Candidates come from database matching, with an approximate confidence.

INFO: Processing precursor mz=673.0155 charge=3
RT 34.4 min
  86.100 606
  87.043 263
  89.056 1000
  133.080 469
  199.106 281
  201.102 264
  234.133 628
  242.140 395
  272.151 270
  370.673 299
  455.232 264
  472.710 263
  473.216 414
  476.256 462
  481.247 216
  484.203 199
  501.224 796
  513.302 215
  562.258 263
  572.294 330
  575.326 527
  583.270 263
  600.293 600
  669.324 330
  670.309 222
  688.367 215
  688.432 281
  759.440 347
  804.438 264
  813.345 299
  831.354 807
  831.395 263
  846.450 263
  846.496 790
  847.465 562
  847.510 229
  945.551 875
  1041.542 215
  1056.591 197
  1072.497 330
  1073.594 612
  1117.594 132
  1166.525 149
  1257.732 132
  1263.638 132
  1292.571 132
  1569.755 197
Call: (+57.02)-TGDGLVC(+57.02)ALQVSALVLESK 20%; alternatively TGD(+57.02)GLVC(+57.02)ALQVSALVLESK 10%
Observed mass: 2016.025 Da
What each peak is (first sequence): 473.216 internal C(+57.02)ALQ, 501.224 b5, 572.294 a6, 575.326 y5, 600.293 b6, 813.345 b8-H2O, 831.354 b8, 846.496 y8, 945.551 y9, 1056.591 y10-NH3, 1072.497 b10, 1073.594 y10, 1257.732 y12

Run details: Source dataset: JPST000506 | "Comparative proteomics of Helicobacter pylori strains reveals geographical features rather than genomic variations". Experimental condition: organism: Helicobacter pylori. The proteins had been digested by trypsin.